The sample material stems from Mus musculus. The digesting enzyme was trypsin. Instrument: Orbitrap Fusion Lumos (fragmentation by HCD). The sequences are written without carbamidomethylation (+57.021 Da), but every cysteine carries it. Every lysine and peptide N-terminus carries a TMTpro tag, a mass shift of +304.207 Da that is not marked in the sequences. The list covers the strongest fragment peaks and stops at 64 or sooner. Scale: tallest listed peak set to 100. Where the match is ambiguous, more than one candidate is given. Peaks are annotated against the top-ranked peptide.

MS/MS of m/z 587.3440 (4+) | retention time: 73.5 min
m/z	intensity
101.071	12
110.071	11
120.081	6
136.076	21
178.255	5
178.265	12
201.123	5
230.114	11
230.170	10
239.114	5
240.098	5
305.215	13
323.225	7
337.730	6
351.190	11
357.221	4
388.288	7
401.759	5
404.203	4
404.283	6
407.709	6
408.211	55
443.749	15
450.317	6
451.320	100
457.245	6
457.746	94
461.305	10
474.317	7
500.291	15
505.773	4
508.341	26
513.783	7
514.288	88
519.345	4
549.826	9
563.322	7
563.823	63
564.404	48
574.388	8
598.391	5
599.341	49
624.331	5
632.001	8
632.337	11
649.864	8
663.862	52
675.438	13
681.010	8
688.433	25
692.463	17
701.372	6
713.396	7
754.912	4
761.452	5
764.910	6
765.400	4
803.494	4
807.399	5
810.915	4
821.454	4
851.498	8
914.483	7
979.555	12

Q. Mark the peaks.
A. 101.071 -> immonium Q, 110.071 -> immonium H, 201.123 -> int. VT, 230.114 -> int. TQ, 305.215 -> cleaved tag, 351.190 -> b_3++, 408.211 -> b_4++, 451.320 -> y_1, 457.746 -> b_5++, 505.773 -> b_6-NH3++, 514.288 -> b_6++, 563.823 -> b_7++, 564.404 -> y_2, 599.341 -> b_8++, 663.862 -> b_9++, 675.438 -> y_3-NH3, 692.463 -> y_3, 701.372 -> b_3, 713.396 -> b_10++, 754.912 -> b_11-H2O++, 803.494 -> y_4-NH3, 914.483 -> b_5

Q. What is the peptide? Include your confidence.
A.
- MQHNVLVAEVTQQLK | firm

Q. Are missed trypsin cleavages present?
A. It has none.

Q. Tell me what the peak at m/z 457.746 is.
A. m/z 457.746 is labelled b_5++, which refers to the first 5 residues (MQHNV), charge 2+.

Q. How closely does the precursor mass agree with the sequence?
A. The calculated m/z comes out at 587.3419, for an error of +3.5 ppm.

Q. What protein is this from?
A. Cullin-3 (Cul3, Q9JLV5), residues 717 to 731; the same sequence is also encoded elsewhere (other genes: 1).